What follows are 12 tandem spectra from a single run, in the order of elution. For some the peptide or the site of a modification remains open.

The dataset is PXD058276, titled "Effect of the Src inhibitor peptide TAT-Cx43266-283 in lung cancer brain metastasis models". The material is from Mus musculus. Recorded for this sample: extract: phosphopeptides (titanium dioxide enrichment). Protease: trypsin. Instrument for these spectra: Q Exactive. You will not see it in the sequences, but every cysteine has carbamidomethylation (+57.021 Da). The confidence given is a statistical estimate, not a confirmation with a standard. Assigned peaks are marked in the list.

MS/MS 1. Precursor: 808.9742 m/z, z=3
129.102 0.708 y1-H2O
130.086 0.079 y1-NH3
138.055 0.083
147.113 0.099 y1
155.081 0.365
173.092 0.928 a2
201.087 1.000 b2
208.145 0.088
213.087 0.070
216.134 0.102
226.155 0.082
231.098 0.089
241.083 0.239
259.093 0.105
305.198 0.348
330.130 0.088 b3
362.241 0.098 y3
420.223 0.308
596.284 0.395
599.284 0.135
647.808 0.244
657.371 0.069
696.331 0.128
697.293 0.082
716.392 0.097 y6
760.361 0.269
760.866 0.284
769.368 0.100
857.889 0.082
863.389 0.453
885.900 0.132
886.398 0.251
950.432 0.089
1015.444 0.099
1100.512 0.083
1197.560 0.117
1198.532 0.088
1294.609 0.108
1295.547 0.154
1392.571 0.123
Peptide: AEEEGGSEEEGS[Phospho]DRS[Phospho]PQESKK - 0.50; else AEEEGGS[Phospho]EEEGSDRS[Phospho]PQESKK - 0.30; else AEEEGGS[Phospho]EEEGS[Phospho]DRSPQESKK - 0.05
Precursor neutral mass: 2423.901 Da

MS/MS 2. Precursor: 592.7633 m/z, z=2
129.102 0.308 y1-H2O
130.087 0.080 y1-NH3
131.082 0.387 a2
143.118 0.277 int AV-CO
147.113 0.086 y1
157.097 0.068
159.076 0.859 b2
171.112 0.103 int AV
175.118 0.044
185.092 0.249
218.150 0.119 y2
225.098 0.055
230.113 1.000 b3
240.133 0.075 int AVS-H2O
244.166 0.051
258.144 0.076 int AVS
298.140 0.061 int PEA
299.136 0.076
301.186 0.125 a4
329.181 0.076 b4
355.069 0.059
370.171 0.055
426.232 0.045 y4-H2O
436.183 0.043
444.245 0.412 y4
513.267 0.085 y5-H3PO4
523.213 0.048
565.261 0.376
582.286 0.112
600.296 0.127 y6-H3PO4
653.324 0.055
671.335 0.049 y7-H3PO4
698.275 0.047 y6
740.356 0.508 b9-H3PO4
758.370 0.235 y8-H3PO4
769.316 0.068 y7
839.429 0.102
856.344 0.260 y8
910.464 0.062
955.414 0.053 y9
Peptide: SAAVSASS[Phospho]PEAK - 0.95; else SAAVSAS[Phospho]SPEAK - 0.05
Elemental formula: C45H78N13O22P
Calculated mass: 1183.5122 Da
Precursor neutral mass: 1183.512 Da

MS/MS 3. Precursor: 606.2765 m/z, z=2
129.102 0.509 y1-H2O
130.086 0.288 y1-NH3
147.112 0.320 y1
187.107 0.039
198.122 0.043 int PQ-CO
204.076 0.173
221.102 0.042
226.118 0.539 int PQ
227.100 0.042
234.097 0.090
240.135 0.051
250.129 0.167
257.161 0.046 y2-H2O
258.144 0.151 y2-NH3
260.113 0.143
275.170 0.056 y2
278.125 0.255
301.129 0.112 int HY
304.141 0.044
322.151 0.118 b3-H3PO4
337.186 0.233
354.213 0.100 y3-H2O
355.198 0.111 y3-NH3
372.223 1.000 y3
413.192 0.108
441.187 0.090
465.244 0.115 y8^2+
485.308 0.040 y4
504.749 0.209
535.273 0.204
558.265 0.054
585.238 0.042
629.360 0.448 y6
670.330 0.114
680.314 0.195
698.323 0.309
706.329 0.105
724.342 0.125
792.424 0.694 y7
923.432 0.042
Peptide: TT[Phospho]HYGSLPQK - 0.50; else T[Phospho]THYGSLPQK - 0.50
Precursor neutral mass: 1210.538 Da

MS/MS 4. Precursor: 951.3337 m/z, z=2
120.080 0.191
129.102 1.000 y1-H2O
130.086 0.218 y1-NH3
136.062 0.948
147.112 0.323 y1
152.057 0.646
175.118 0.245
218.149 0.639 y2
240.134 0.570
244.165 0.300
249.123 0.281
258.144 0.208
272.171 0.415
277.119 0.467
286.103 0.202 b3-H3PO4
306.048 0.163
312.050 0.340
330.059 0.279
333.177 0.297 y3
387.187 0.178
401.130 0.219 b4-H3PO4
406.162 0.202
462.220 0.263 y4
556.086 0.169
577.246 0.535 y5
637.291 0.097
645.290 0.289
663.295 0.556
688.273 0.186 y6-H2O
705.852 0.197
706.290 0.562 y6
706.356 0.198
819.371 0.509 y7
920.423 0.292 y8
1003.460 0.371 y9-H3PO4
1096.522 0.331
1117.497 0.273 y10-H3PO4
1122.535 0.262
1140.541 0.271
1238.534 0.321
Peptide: ESS[Phospho]DSTNT[Phospho]TIEDEDAK - 0.30; else ES[Phospho]SDSTNT[Phospho]TIEDEDAK - 0.30; else ESSDS[Phospho]TNT[Phospho]TIEDEDAK - 0.25; else ESSDST[Phospho]NT[Phospho]TIEDEDAK - 0.05
Precursor neutral mass: 1900.653 Da

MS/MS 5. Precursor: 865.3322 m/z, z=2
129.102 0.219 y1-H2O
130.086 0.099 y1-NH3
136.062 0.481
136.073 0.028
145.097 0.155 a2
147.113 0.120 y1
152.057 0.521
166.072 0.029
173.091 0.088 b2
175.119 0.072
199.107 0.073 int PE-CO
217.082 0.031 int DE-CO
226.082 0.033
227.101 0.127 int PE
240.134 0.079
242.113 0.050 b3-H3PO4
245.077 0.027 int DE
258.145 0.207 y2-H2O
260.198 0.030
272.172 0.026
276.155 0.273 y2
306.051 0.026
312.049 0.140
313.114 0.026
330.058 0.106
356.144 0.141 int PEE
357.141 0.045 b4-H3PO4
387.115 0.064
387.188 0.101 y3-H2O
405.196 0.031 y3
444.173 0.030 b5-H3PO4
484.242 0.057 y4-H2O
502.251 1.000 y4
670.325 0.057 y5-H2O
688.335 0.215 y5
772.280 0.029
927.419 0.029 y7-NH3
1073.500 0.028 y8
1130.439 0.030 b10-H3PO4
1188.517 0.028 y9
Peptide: TAS[Phospho]DSDEQQWPEEK - 0.75; else TASDS[Phospho]DEQQWPEEK - 0.25
Precursor neutral mass: 1728.650 Da

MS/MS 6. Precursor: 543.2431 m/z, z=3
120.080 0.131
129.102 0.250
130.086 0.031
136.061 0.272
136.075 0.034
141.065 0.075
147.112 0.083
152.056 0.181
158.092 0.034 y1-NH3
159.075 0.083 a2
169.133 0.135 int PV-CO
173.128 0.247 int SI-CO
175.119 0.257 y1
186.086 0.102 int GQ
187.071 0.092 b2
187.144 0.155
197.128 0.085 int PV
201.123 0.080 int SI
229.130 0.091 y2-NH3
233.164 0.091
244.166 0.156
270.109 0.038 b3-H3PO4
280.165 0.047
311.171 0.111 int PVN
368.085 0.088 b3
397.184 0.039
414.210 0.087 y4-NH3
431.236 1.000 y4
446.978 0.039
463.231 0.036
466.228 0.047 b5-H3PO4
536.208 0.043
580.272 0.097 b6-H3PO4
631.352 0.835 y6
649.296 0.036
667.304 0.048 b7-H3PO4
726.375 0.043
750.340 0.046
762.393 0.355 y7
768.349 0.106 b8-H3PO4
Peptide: GET[Phospho]PVNSTMSIGQAR - 0.99
Elemental formula: C62H107N20O27PS
Calculated mass: 1626.7073 Da
Precursor neutral mass: 1626.707 Da

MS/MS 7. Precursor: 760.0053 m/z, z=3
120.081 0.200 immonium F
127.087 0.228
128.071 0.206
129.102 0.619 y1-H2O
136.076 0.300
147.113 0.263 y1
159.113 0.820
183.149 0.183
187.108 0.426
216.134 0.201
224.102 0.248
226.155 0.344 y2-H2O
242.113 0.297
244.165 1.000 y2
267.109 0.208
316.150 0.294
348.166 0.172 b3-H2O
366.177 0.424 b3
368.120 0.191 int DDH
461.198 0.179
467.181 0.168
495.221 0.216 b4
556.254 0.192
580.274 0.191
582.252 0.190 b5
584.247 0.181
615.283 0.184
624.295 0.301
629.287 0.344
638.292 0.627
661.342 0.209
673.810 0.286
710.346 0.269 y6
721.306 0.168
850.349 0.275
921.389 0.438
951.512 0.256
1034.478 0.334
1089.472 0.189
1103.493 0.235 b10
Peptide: DLHESSFSLSGS[Phospho]QIDDHVPK - 0.50; else DLHESSFSLS[Phospho]GSQIDDHVPK - 0.20; else DLHESSFS[Phospho]LSGSQIDDHVPK - 0.10; else DLHESS[Phospho]FSLSGSQIDDHVPK - 0.05
Precursor neutral mass: 2276.994 Da

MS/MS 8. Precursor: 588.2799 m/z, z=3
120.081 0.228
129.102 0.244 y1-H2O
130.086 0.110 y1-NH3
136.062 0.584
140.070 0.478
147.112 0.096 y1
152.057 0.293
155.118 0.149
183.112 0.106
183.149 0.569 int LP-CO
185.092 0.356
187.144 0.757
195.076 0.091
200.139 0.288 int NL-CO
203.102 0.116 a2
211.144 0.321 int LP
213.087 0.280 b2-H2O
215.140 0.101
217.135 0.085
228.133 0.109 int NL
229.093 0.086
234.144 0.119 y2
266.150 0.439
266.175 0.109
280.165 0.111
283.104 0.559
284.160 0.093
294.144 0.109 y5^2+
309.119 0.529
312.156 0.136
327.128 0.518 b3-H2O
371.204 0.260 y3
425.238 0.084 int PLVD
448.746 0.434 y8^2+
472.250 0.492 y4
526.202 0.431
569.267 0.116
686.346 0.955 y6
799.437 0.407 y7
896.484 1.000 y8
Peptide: ETNLES[Phospho]LPLVDTHSK - 0.85; else ET[Phospho]NLESLPLVDTHSK - 0.15
Elemental formula: C72H120N19O30P
Calculated mass: 1761.8186 Da
Precursor neutral mass: 1761.818 Da

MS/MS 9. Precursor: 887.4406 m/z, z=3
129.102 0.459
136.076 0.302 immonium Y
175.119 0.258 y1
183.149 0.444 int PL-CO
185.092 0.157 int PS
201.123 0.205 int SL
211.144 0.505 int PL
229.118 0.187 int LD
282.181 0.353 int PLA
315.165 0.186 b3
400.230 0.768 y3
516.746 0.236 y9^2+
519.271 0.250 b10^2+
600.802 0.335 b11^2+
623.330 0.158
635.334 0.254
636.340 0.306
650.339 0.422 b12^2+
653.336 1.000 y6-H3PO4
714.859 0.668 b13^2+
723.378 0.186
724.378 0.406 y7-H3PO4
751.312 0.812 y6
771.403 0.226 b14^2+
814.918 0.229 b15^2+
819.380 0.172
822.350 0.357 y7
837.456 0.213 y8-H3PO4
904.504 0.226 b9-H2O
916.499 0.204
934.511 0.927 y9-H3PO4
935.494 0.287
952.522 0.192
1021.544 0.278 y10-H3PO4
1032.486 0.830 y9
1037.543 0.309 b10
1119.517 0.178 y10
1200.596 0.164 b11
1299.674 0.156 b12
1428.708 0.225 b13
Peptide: KADGPRPSLDYVELSPLAPSS[Phospho]PQR - 0.90; else KADGPRPSLDYVELSPLAPS[Phospho]SPQR - 0.10
Elemental formula: C113H183N32O40P
Calculated mass: 2659.3007 Da
Precursor neutral mass: 2659.300 Da

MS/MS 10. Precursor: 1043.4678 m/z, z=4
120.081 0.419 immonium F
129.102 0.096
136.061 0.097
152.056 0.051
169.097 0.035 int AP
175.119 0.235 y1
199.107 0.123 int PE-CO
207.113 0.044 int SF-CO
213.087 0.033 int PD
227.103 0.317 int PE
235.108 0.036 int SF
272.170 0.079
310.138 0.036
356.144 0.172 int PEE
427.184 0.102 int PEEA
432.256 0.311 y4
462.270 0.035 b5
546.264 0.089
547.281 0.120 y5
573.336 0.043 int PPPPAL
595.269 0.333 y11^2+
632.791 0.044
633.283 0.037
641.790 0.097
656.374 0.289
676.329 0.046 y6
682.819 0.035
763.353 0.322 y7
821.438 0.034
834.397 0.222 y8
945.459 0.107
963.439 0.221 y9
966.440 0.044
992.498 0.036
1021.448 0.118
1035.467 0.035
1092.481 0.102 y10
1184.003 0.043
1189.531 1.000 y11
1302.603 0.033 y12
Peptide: VAPPPPALT[Phospho]PDSQTVDSSCKT[Phospho]PEVSFLPEEASEDTGVR - 0.15; else VAPPPPALT[Phospho]PDSQTVDSSCKTPEVS[Phospho]FLPEEASEDTGVR - 0.10; else VAPPPPALT[Phospho]PDSQTVDSS[Phospho]CKTPEVSFLPEEASEDTGVR - 0.05; else VAPPPPALT[Phospho]PDSQTVDS[Phospho]SCKTPEVSFLPEEASEDTGVR - 0.05
Precursor neutral mass: 4169.842 Da

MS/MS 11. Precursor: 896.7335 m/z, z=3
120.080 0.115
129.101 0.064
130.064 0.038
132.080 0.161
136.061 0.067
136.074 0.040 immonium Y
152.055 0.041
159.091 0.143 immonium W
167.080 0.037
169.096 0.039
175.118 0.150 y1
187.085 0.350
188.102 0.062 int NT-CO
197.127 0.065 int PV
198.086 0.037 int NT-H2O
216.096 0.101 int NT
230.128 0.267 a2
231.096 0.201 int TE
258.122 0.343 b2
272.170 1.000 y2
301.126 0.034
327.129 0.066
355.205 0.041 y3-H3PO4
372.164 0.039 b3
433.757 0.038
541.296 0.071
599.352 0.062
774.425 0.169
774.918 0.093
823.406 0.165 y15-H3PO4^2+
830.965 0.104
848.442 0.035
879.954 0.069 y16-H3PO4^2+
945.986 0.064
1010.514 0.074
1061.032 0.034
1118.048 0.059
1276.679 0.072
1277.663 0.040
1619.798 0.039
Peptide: AWNTEDDLPVYLARPGS[Phospho]AAQT[Phospho]PR - 0.70; else AWNTEDDLPVY[Phospho]LARPGSAAQT[Phospho]PR - 0.15
Precursor neutral mass: 2687.179 Da

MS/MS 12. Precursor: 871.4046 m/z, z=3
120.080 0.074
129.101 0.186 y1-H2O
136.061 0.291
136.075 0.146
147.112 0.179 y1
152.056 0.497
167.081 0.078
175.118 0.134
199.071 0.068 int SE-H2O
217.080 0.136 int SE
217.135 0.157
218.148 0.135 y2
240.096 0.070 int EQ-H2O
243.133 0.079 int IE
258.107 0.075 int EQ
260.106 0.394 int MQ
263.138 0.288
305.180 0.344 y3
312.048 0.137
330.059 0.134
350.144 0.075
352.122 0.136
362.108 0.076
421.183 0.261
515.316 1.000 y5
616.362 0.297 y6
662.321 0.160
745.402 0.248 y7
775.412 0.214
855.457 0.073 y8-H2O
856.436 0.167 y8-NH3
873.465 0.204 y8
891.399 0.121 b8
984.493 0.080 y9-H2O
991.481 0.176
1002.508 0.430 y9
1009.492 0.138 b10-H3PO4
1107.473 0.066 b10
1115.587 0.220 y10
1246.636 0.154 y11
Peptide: SSISHS[Phospho]VLSEMQMIEQETPLSAK - 0.40; else SSIS[Phospho]HSVLSEMQMIEQETPLSAK - 0.25; else SS[Phospho]ISHSVLSEMQMIEQETPLSAK - 0.20; else S[Phospho]SISHSVLSEMQMIEQETPLSAK - 0.10
Precursor neutral mass: 2611.192 Da